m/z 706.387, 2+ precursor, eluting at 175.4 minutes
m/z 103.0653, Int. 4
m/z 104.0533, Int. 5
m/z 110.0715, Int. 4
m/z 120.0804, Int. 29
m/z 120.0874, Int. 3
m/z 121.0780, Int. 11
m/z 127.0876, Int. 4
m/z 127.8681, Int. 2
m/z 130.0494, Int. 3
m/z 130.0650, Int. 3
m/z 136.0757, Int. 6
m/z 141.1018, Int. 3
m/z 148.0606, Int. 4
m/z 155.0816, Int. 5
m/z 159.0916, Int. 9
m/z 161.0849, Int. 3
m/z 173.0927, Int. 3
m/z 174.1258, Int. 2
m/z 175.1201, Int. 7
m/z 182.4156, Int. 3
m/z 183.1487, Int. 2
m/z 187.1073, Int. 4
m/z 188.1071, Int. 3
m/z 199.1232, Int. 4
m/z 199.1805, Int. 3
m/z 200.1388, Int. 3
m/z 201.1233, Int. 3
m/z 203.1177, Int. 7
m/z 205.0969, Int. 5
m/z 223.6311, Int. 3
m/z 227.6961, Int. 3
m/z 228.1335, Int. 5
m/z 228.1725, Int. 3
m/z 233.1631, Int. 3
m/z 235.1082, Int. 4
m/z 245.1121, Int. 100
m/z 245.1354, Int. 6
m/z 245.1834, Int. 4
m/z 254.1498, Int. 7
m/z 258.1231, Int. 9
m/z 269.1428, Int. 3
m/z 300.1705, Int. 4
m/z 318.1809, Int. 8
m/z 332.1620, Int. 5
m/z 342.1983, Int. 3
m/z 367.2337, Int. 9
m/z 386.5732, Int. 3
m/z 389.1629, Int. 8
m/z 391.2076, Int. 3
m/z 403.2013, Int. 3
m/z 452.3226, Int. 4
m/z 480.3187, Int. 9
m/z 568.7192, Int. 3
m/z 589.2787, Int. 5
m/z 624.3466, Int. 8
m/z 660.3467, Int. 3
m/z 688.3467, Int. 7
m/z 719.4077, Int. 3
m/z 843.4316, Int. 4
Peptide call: WAM(ox)LAVPGVLIPE
Estimated probability: 0.35
Not ruled out: n/a
Neutral mass: 1410.759 Da
Identified fragments:
ion	m/z
imm. M	104.0533
y1-H2O	130.0494
y1	148.0606
imm. W	159.0916
y2	245.1121
VPG internal	254.1498
b2	258.1231
AM(ox)L internal	332.1620
PGVL internal	367.2337
AM(ox)LA internal	403.2013
PGVLI internal	480.3187
b5	589.2787
b6-CH4SO	624.3466
b6	688.3467

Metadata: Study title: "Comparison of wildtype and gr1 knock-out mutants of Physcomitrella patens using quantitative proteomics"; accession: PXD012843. The sample was prepared from Physcomitrium patens. Recorded for this sample: material: protonema; treatment: high light; time: 1 h; mixed genotypes: wild type background (plastid roGFP2 sensor line) and gr1 knockout. The proteins were cleaved with trypsin. Tandem mass spectra were obtained on Q Exactive by means of HCD fragmentation.